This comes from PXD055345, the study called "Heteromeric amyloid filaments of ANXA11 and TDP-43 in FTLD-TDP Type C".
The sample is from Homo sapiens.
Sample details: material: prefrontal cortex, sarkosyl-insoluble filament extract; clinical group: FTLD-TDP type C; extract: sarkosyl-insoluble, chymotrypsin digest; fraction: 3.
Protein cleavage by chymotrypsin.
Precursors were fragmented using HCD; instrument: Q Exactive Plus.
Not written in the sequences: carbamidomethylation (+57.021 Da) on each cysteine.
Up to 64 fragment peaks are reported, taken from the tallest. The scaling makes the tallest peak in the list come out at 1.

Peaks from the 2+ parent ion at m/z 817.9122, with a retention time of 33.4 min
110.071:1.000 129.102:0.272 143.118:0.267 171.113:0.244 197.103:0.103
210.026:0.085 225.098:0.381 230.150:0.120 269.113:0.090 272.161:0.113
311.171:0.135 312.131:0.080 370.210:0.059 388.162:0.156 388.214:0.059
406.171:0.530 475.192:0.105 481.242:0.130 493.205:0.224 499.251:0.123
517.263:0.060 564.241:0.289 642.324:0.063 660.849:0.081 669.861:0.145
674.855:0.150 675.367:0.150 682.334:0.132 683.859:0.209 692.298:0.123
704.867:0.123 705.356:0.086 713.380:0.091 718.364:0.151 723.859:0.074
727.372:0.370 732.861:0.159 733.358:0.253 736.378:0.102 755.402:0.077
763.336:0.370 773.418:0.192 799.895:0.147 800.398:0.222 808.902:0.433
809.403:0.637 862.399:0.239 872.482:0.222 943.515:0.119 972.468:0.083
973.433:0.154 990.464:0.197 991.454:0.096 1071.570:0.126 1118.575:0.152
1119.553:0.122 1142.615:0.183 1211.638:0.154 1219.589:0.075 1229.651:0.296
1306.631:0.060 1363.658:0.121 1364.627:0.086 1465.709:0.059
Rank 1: GLTGSTKQVAQASHSY (almost certain)
Molecular formula: C69H111N21O25; Mass error: +2.4 ppm; Intensity explained: 82%; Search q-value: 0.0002; Source protein: Protein SCO2 homolog, mitochondrial (SCO2, O43819); Organism: Homo sapiens; Observed mass: 1633.810 Da; Residues whose order the peaks leave open: G1-L2
Marked peaks:
| m/z | ion |
|---|---|
| 110.071 | H immonium |
| 143.118 | a2 |
| 171.113 | b2 |
| 197.103 | int(SH-CO) |
| 225.098 | int(SH) |
| 230.150 | int(TK) |
| 269.113 | y2 |
| 272.161 | b3 |
| 311.171 | b4-H2O |
| 312.131 | int(SHS) |
| 370.210 | int(VAQA) |
| 388.162 | y3-H2O |
| 406.171 | y3 |
| 475.192 | y4-H2O |
| 493.205 | y4 |
| 499.251 | b6-H2O |
| 517.263 | b6 |
| 564.241 | y5 |
| 674.855 | b14-H2O^2+ |
| 682.334 | y13^2+ |
| 683.859 | b14^2+ |
| 692.298 | y6 |
| 718.364 | b15-H2O^2+ |
| 723.859 | y14-H2O^2+ |
| 727.372 | b15^2+ |
| 732.861 | y14^2+ |
| 733.358 | y14^2+ isotope |
| 755.402 | b8-H2O |
| 763.336 | y7 |
| 773.418 | b8 |
| 808.902 | prec-H2O^2+ |
| 809.403 | prec-NH3^2+ |
| 862.399 | y8 |
| 872.482 | b9 |
| 943.515 | b10 |
| 972.468 | y9-H2O |
| 973.433 | y9-NH3 |
| 990.464 | y9 |
| 1071.570 | b11 |
| 1118.575 | y10 |
| 1142.615 | b12 |
| 1211.638 | b13-H2O |
| 1219.589 | y11 |
| 1229.651 | b13 |
| 1306.631 | y12 |
| 1363.658 | y13 |